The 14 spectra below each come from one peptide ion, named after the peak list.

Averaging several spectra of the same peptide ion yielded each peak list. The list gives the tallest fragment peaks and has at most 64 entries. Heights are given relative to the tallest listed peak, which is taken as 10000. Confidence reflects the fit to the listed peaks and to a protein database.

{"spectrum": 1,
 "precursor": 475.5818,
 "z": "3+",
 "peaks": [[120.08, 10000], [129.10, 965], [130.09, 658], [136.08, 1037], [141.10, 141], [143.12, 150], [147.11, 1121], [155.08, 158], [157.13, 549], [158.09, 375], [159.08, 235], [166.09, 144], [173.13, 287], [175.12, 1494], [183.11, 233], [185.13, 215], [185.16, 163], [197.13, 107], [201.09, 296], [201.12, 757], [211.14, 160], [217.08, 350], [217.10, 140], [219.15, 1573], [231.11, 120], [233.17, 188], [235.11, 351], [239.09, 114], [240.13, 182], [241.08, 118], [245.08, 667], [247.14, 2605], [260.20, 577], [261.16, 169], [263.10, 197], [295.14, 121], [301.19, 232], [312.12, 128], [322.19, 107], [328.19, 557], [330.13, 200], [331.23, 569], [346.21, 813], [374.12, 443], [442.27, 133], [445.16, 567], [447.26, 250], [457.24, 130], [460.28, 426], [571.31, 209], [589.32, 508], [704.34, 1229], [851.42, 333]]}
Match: VFVEVFDEEALK (confidence 99%)
Formula: C67H101N13O21
Ions assigned: 120.08 -> imm(F) | 129.10 -> y1-H2O | 130.09 -> y1-NH3 | 147.11 -> y1 | 157.13 -> int(AL-CO) | 185.13 -> int(AL) | 201.09 -> int(EA) | 217.08 -> int(DE-CO) | 219.15 -> a2 | 235.11 -> int(FD-CO) | 245.08 -> int(DE) | 247.14 -> b2 | 260.20 -> y2 | 263.10 -> int(FD) | 312.12 -> int(EEA-H2O) | 328.19 -> int(VEV) | 330.13 -> int(EEA) | 331.23 -> y3 | 346.21 -> b3 | 374.12 -> int(DEE) | 442.27 -> y4-H2O | 445.16 -> int(DEEA) | 457.24 -> b4-H2O | 460.28 -> y4 | 571.31 -> y5-H2O | 589.32 -> y5 | 704.34 -> y6 | 851.42 -> y7

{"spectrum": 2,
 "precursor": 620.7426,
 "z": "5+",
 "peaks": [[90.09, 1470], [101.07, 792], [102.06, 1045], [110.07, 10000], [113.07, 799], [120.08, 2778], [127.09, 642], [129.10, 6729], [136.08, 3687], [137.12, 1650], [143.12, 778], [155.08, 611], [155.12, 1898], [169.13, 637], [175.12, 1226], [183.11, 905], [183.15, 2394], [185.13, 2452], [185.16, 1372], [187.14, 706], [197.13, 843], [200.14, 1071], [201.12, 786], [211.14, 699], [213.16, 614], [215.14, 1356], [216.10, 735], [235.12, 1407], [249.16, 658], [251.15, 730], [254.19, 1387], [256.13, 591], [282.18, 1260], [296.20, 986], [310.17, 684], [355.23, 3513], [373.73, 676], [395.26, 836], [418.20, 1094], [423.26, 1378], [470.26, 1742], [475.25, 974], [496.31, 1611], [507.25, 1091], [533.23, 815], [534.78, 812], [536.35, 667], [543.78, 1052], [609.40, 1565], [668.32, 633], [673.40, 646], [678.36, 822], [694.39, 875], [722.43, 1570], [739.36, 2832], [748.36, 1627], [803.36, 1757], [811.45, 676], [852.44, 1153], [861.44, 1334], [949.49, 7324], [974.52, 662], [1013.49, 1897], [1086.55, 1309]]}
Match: VLAKPGTIKPHTKFESEVYILSKDEGGR (confidence 90%)
Formula: C140H227N37O42
Ions assigned: 102.06 -> imm(E) | 110.07 -> imm(H) | 120.08 -> imm(F) | 136.08 -> imm(Y) | 175.12 -> y1 | 185.16 -> a2 | 213.16 -> b2 | 256.13 -> int(PGT) | 395.26 -> b4-NH3 | 418.20 -> y4 | 533.23 -> y5 | 748.36 -> y7 | 861.44 -> y8 | 974.52 -> y9

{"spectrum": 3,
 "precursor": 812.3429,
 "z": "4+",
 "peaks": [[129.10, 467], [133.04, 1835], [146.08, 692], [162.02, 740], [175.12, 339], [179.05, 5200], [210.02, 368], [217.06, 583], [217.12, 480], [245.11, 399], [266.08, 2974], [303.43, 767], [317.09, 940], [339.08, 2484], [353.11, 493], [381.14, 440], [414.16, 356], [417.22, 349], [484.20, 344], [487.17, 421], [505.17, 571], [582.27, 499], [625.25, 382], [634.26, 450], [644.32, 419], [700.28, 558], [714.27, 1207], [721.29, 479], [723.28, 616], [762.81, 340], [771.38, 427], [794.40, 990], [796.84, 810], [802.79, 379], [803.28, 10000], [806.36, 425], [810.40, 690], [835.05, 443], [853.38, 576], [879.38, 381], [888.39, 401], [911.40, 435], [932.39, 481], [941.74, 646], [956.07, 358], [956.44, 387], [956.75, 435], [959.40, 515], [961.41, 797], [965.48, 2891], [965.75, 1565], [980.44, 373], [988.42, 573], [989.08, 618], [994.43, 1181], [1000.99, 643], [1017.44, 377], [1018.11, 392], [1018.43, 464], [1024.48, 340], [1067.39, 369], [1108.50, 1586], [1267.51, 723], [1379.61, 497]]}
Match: VSC[Carbamidomethyl]HTTC[Carbamidomethyl]YRPAC[Carbamidomethyl]VISTC[Carbamidomethyl]PRPVC[Carbamidomethyl]C[Carbamidomethyl]ASSC[Carbamidomethyl] (confidence 90%)
Formula: C128H208N42O43S7
Ions assigned: 133.04 -> imm(C(cam)) | 179.05 -> y1 | 266.08 -> y2 | 353.11 -> y3 | 417.22 -> int(YRP) | 484.20 -> b4 | 796.84 -> b13++ | 835.05 -> b21+++ | 853.38 -> b14++ | 888.39 -> b22+++ | 941.74 -> b23+++ | 994.43 -> b25+++ | 1018.43 -> b17-H2O++

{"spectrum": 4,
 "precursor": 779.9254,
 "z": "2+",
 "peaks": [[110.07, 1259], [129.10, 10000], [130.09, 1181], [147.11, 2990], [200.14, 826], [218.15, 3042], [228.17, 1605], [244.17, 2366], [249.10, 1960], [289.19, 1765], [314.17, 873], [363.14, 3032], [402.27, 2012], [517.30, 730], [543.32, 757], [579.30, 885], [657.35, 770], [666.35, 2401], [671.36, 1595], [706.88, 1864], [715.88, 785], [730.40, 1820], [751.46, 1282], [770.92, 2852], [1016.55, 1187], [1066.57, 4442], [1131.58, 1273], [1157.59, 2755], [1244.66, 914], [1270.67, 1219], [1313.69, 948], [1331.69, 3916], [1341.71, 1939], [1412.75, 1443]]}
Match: VKSLDEVRDDIAAK (confidence 99%)
Formula: C66H115N19O24
Ions assigned: 129.10 -> y1-H2O | 130.09 -> y1-NH3 | 147.11 -> y1 | 200.14 -> y2-H2O | 218.15 -> y2 | 228.17 -> b2 | 289.19 -> y3 | 402.27 -> y4 | 517.30 -> y5 | 543.32 -> b5 | 579.30 -> b10++ | 657.35 -> y12-H2O++ | 666.35 -> y12++ | 671.36 -> b12++ | 706.88 -> b13++ | 730.40 -> y13++ | 770.92 -> prec-H2O++ | 1016.55 -> y9 | 1131.58 -> y10 | 1157.59 -> b10 | 1244.66 -> y11 | 1270.67 -> b11 | 1331.69 -> y12 | 1341.71 -> b12 | 1412.75 -> b13

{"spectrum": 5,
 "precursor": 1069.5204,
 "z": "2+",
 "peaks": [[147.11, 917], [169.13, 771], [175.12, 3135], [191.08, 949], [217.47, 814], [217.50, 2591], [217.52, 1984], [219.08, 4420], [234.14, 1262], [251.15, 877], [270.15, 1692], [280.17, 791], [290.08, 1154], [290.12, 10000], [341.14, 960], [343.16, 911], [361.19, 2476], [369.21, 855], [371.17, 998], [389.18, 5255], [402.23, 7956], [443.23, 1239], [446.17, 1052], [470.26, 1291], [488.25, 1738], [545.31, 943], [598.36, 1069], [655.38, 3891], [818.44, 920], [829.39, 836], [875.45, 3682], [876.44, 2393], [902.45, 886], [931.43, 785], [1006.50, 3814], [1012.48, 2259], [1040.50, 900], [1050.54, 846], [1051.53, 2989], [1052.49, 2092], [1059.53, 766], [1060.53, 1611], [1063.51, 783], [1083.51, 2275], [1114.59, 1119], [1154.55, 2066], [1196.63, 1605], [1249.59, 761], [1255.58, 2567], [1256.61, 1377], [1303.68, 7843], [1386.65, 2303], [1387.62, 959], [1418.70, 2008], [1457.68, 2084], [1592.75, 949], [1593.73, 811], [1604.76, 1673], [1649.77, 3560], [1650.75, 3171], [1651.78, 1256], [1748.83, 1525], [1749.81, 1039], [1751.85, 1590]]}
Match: VTSVFFAMTAAHTNDELQR (confidence 99%)
Formula: C93H144N26O30S
Ions assigned: 175.12 -> y1 | 270.15 -> b3-H2O | 369.21 -> b4-H2O | 545.31 -> y4 | 876.44 -> y15++ | 1012.48 -> y8 | 1060.53 -> prec-H2O++ | 1083.51 -> y9 | 1154.55 -> y10 | 1255.58 -> y11 | 1386.65 -> y12 | 1457.68 -> y13 | 1593.73 -> b15 | 1604.76 -> y14 | 1751.85 -> y15

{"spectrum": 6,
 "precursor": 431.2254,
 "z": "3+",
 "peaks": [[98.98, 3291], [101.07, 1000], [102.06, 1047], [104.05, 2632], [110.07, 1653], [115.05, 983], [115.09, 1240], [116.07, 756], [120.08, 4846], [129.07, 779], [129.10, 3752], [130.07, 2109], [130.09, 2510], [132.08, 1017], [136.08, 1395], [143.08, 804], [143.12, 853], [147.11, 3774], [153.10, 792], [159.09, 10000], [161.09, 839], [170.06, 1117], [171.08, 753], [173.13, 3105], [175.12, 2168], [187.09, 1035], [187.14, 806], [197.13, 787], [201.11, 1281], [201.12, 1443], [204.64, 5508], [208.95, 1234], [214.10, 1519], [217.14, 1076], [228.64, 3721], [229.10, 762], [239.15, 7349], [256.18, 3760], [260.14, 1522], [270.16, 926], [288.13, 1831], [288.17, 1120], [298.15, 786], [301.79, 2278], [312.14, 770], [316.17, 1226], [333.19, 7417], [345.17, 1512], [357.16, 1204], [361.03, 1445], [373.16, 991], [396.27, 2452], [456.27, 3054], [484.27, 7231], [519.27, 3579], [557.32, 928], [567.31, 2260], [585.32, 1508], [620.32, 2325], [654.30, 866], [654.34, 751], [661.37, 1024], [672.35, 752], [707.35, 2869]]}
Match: VRPMTSTWWK (confidence 99%)
Formula: C60H90N16O14S
Ions assigned: 104.05 -> imm(M) | 120.08 -> b2-NH3++ | 129.10 -> y1-H2O | 130.09 -> y1-NH3 | 147.11 -> y1 | 159.09 -> imm(W) | 201.11 -> int(PM-CO) | 229.10 -> int(PM) | 239.15 -> b2-NH3 | 256.18 -> b2 | 260.14 -> y3++ | 288.13 -> int(TW) | 316.17 -> y2-NH3 | 333.19 -> y2 | 345.17 -> y5-H2O++ | 373.16 -> int(WW) | 456.27 -> a4 | 484.27 -> b4 | 519.27 -> y3 | 557.32 -> a5 | 567.31 -> b5-H2O | 585.32 -> b5 | 620.32 -> y4 | 654.34 -> b6-H2O | 672.35 -> b6 | 707.35 -> y5

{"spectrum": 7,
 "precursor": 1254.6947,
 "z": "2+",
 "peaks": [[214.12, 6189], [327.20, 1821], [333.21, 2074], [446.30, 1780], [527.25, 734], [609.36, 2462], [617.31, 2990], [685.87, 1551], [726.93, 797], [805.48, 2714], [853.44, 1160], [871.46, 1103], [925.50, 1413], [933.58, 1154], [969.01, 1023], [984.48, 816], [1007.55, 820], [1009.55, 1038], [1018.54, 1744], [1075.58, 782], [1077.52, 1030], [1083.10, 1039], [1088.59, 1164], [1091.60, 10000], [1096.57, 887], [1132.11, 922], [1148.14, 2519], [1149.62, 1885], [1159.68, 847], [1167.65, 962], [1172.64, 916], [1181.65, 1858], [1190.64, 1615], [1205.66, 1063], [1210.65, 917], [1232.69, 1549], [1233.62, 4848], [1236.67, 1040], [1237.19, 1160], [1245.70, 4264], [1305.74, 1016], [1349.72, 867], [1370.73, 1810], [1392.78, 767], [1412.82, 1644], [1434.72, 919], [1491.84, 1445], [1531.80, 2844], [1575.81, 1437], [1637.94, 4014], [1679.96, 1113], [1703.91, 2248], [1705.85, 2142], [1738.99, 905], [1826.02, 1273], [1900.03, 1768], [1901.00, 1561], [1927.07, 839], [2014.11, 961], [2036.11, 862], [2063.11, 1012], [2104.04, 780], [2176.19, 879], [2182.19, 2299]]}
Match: VNLPASTSTPQPRPEKPVYLSVK (confidence 99%)
Formula: C113H186N30O34
Ions assigned: 214.12 -> b2 | 327.20 -> b3 | 333.21 -> y3 | 446.30 -> y4 | 609.36 -> y5 | 805.48 -> y7 | 853.44 -> b9-H2O | 871.46 -> b9 | 933.58 -> y8 | 1007.55 -> y18++ | 1083.10 -> y20-NH3++ | 1088.59 -> b20++ | 1091.60 -> y20++ | 1096.57 -> b11 | 1132.11 -> b21++ | 1148.14 -> y21++ | 1159.68 -> y10 | 1172.64 -> b22-H2O++ | 1181.65 -> b22++ | 1245.70 -> prec-H2O++ | 1349.72 -> b13 | 1412.82 -> y12 | 1575.81 -> b15 | 1637.94 -> y14 | 1703.91 -> b16 | 1738.99 -> y15 | 1826.02 -> y16 | 1900.03 -> b18 | 1927.07 -> y17 | 2014.11 -> y18 | 2063.11 -> b19 | 2176.19 -> b20 | 2182.19 -> y20

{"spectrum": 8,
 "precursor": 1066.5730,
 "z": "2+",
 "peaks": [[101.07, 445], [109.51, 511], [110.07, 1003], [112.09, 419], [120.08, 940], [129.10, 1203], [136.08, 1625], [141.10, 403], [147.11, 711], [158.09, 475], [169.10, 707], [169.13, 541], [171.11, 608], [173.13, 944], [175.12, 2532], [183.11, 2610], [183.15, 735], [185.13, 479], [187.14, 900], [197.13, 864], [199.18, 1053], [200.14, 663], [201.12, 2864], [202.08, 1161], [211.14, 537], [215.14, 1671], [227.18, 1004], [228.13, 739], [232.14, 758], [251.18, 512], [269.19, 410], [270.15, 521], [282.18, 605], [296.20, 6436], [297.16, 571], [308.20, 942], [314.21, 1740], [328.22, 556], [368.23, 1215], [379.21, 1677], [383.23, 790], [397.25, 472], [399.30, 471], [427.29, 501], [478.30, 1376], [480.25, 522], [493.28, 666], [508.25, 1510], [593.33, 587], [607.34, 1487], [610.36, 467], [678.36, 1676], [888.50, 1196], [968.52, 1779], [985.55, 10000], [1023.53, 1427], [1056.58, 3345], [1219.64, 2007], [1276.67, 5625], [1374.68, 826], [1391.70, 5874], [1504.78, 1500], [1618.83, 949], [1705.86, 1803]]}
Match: VTLLSNLN[Deamidated]GYAPPIAVEFGR (confidence 99%)
Formula: C98H154N24O29
Ions assigned: 112.09 -> imm(R-NH3) | 120.08 -> imm(F) | 136.08 -> imm(Y) | 141.10 -> int(AP-CO) | 158.09 -> y1-NH3 | 169.10 -> int(AP) | 171.11 -> int(AV) | 173.13 -> a2 | 175.12 -> y1 | 183.11 -> b2-H2O | 183.15 -> int(PI-CO) | 185.13 -> int(IA) | 187.14 -> int(TL-CO) | 197.13 -> int(TL-H2O) | 199.18 -> int(LL-CO) | 200.14 -> int(NL-CO) | 201.12 -> b2 | 202.08 -> int(SN) | 211.14 -> int(PI) | 215.14 -> int(TL) | 227.18 -> int(LL) | 228.13 -> int(NL) | 232.14 -> y2 | 282.18 -> int(PIA) | 296.20 -> b3-H2O | 308.20 -> int(PPI) | 314.21 -> b3 | 328.22 -> int(TLL) | 379.21 -> y3 | 399.30 -> a4 | 427.29 -> b4 | 478.30 -> int(PPIAV) | 508.25 -> y4 | 610.36 -> b6-H2O | 678.36 -> y6 | 888.50 -> y8 | 968.52 -> y9-NH3 | 985.55 -> y9 | 1056.58 -> y10 | 1219.64 -> y11 | 1276.67 -> y12 | 1374.68 -> y13-NH3 | 1391.70 -> y13 | 1504.78 -> y14 | 1618.83 -> y15 | 1705.86 -> y16

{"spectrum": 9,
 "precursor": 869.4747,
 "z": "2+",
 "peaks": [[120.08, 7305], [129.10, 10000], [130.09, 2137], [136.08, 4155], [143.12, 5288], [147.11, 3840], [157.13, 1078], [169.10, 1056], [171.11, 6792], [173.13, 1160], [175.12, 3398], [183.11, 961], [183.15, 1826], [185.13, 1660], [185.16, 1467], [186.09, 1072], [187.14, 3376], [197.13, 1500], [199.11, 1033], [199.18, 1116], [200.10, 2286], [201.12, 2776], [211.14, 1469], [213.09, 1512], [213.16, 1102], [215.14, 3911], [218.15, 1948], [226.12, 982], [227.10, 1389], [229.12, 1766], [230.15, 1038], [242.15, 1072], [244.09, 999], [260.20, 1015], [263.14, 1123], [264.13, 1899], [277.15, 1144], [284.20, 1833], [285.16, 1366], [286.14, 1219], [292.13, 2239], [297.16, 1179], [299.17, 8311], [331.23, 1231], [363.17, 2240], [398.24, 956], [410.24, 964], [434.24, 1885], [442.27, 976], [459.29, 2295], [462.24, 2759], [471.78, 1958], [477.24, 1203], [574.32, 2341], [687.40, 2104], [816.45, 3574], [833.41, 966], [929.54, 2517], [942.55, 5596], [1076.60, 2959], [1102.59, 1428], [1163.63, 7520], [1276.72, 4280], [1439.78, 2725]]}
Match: VAQYISFLELN[Deamidated]QIAK (confidence 99%)
Formula: C81H128N18O24
Ions assigned: 120.08 -> imm(F) | 129.10 -> y1-H2O | 130.09 -> y1-NH3 | 136.08 -> imm(Y) | 143.12 -> a2 | 147.11 -> y1 | 157.13 -> int(IA-CO) | 171.11 -> b2 | 185.13 -> int(IA) | 200.10 -> int(AQ) | 201.12 -> y2-NH3 | 218.15 -> y2 | 229.12 -> int(LN[Deamidated]) | 242.15 -> int(QI) | 244.09 -> int(N[Deamidated]Q) | 264.13 -> int(QY-CO) | 277.15 -> int(YI) | 292.13 -> int(QY) | 299.17 -> b3 | 331.23 -> y3 | 363.17 -> int(AQY) | 434.24 -> a4 | 442.27 -> y4-NH3 | 459.29 -> y4 | 462.24 -> b4 | 477.24 -> int(SFLE) | 574.32 -> y5 | 687.40 -> y6 | 816.45 -> y7 | 929.54 -> y8 | 1076.60 -> y9 | 1163.63 -> y10 | 1276.72 -> y11 | 1439.78 -> y12

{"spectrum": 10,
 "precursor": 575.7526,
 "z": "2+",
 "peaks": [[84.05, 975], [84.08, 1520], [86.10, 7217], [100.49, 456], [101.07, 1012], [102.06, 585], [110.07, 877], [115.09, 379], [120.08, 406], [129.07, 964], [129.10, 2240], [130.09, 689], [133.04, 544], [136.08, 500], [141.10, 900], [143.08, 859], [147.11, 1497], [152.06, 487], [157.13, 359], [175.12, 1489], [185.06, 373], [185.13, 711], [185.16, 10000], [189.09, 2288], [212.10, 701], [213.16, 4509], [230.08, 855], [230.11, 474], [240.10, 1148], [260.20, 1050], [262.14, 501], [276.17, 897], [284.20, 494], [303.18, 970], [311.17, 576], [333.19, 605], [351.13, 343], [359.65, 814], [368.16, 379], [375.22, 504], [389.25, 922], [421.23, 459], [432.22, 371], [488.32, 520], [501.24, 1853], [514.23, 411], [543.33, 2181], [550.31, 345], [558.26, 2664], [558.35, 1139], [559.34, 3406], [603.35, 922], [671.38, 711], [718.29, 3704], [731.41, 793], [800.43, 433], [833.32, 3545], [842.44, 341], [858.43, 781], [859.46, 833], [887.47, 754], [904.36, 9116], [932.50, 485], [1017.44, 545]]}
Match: VIADC[Carbamidomethyl]GCEGRA (confidence 90%)
Formula: C44H75N15O17S2
Ions assigned: 84.05 -> imm(E-H2O) | 86.10 -> imm(L/I) | 102.06 -> imm(E) | 133.04 -> imm(C(cam)) | 185.16 -> a2 | 213.16 -> b2 | 284.20 -> b3 | 303.18 -> y3 | 432.22 -> y4

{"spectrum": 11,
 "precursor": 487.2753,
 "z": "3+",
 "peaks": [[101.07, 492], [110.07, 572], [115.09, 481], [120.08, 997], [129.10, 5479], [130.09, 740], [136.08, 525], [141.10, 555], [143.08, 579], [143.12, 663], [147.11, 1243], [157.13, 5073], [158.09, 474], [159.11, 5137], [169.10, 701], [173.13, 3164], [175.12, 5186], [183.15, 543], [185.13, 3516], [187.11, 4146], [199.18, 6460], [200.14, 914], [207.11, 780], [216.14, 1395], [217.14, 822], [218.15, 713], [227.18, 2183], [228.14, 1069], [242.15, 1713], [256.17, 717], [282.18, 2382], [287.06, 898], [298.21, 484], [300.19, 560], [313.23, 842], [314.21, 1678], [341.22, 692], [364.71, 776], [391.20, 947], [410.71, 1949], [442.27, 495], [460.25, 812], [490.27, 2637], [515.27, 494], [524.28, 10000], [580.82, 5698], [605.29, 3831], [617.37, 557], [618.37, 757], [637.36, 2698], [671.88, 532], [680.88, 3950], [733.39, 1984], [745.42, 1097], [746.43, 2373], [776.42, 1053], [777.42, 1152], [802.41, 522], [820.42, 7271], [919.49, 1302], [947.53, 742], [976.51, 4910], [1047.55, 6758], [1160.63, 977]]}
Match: VSLIAGVSKDVTDR (confidence 99%)
Formula: C62H110N18O22
Ions assigned: 157.13 -> int(IA-CO) | 158.09 -> y1-NH3 | 159.11 -> a2 | 169.10 -> b2-H2O | 175.12 -> y1 | 185.13 -> int(IA) | 187.11 -> b2 | 199.18 -> int(LI-CO) | 216.14 -> int(SK) | 227.18 -> int(LI) | 228.14 -> int(AGV) | 242.15 -> int(IAG) | 282.18 -> b3-H2O | 298.21 -> int(LIA) | 300.19 -> b3 | 314.21 -> int(SLI) | 341.22 -> int(IAGV) | 391.20 -> y3 | 410.71 -> y7++ | 460.25 -> y8++ | 490.27 -> y4 | 515.27 -> y10-H2O++ | 524.28 -> y10++ | 580.82 -> y11++ | 605.29 -> y5 | 637.36 -> y12++ | 671.88 -> y13-H2O++ | 680.88 -> y13++ | 733.39 -> y6 | 802.41 -> y7-H2O | 820.42 -> y7 | 919.49 -> y8 | 976.51 -> y9 | 1047.55 -> y10 | 1160.63 -> y11

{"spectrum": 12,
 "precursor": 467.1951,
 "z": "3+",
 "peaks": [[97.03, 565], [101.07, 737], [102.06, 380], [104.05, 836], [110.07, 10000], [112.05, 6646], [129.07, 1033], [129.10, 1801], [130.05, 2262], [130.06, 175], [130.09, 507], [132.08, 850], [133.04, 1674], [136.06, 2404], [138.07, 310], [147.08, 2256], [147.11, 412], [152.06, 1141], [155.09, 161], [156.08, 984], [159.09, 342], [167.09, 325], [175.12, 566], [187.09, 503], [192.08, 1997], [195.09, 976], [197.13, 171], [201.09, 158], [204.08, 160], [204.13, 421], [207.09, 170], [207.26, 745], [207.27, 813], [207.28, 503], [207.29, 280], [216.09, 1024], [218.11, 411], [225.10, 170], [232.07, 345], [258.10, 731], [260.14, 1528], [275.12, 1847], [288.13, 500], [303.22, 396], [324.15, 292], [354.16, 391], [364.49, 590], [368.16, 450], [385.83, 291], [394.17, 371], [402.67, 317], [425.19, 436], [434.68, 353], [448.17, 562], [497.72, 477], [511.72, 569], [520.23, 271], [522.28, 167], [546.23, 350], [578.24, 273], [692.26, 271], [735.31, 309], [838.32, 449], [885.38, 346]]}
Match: TWHHHGEHC[Carbamidomethyl]AQ (confidence 99%)
Formula: C59H78N22O17S
Ions assigned: 101.07 -> imm(Q) | 102.06 -> imm(E) | 110.07 -> imm(H) | 129.07 -> y1-H2O | 130.05 -> y1-NH3 | 133.04 -> imm(C(cam)) | 147.08 -> y1 | 159.09 -> imm(W) | 201.09 -> y2-NH3 | 218.11 -> y2 | 260.14 -> a2 | 288.13 -> b2 | 425.19 -> b3 | 511.72 -> b8++ | 838.32 -> y7 | 885.38 -> b7

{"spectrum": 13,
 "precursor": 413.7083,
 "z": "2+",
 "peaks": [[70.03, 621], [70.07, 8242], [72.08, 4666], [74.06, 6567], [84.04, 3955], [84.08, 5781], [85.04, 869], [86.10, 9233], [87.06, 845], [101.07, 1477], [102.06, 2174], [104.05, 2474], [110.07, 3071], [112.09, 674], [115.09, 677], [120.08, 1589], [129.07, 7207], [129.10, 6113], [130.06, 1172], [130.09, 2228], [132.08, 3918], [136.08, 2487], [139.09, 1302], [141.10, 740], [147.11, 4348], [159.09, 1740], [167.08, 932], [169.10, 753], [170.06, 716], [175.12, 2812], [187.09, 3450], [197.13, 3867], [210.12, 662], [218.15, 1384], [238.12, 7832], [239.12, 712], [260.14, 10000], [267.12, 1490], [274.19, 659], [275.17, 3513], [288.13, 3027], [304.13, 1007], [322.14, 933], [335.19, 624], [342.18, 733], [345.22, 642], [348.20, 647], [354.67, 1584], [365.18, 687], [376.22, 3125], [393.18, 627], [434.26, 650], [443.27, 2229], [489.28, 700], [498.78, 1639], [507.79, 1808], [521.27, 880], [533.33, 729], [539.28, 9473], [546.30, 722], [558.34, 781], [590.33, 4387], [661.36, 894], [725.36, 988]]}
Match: TWYTGAK (confidence 99%)
Formula: C39H55N9O11
Ions assigned: 74.06 -> a1 | 84.08 -> imm(K-NH3) | 129.10 -> y1-H2O | 130.09 -> y1-NH3 | 136.08 -> imm(Y) | 147.11 -> y1 | 159.09 -> imm(W) | 218.15 -> y2 | 260.14 -> a2 | 275.17 -> y3 | 288.13 -> b2 | 304.13 -> int(YTG-H2O) | 322.14 -> int(YTG) | 354.67 -> y6-NH3++ | 376.22 -> y4 | 393.18 -> int(YTGA) | 521.27 -> y5-H2O | 539.28 -> y5 | 725.36 -> y6

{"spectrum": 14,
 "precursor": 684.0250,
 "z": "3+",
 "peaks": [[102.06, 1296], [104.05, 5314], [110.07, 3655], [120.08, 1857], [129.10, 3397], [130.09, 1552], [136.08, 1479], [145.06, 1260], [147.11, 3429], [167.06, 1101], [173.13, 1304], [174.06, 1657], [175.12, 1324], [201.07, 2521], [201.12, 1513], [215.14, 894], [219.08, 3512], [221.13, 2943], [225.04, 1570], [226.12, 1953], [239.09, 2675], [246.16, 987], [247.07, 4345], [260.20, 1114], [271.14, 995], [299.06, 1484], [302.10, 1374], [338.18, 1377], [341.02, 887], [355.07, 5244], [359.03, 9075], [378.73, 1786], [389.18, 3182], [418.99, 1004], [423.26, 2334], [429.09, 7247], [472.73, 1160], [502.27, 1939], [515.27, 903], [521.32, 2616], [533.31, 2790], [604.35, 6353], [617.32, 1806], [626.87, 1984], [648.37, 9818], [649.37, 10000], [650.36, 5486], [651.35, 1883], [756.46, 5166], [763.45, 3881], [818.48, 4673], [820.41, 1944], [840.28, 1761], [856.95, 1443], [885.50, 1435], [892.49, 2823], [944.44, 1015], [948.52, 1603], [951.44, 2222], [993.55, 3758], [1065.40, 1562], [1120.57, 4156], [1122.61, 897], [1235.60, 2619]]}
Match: VTHFDKTDITELEAFRK (confidence 99%)
Formula: C92H144N24O29
Ions assigned: 102.06 -> imm(E) | 110.07 -> imm(H) | 120.08 -> imm(F) | 129.10 -> y1-H2O | 130.09 -> y1-NH3 | 147.11 -> y1 | 173.13 -> a2 | 201.12 -> b2 | 338.18 -> b3 | 472.73 -> b8++ | 521.32 -> y4 | 617.32 -> y15+++ | 650.36 -> y5 | 763.45 -> y6 | 856.95 -> y14++ | 892.49 -> y7 | 944.44 -> b8 | 993.55 -> y8

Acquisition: Organism of origin: Escherichia coli. Fragmented using HCD.